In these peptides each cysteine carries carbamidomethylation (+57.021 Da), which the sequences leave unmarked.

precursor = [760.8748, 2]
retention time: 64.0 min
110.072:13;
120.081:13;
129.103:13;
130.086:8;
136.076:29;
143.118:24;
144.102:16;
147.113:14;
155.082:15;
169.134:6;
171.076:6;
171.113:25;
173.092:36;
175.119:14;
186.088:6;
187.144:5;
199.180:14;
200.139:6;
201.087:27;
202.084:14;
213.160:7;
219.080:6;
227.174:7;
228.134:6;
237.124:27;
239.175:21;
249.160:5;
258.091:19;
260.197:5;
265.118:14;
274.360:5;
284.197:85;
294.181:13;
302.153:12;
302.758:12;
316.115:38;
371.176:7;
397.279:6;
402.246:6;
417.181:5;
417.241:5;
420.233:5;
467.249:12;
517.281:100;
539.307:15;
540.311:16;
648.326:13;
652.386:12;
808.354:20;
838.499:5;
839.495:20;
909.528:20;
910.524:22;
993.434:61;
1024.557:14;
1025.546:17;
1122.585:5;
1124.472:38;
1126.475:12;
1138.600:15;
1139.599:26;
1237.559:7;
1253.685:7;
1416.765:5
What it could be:
#1 GLLLMGQCMPCIK - 99%
PTMs: only the fixed ones
Molecular formula: C64H113N17O17S4
Theoretical neutral mass: 1519.7383 Da
Explained intensity: 41%
Bonds covered: 10 of 12
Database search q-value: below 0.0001
Protein's organism: Drosophila melanogaster
Order not shown by the fragments: G1-L2, G6-Q7
Ion assignments:
517.28,y4
284.20,b3
993.43,y8
1124.47,y9
171.11,b2
143.12,a2
808.35,y6
147.11,y1
129.10,y1-18
648.33,y5
302.15,internal-LMG
130.09,y1-17
1237.56,y10
371.18,internal-PCI
397.28,b4
260.20,y2
420.23,y3
Likely co-fragmented peptide: AEDMSNLTYLNDASVLHNLR, charge 3, m/z 759.37; its peaks: y1 175.12, b2 201.09, b3 316.12, y3 402.25, y4 539.31, y5 652.39, y8 909.53, y9 1024.56, y10 1138.60

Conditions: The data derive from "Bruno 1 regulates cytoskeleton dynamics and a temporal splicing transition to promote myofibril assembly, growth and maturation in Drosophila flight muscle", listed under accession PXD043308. Species: Drosophila melanogaster. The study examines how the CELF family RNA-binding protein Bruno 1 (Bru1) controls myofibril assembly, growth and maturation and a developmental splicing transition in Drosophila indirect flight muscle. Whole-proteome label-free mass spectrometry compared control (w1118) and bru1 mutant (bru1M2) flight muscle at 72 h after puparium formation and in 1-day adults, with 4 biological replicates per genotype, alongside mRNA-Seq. Experimental condition: material: flight muscle. The peptides result from digestion with trypsin. The peptide ions were fragmented by HCD; the mass spectrometer was Q Exactive HF.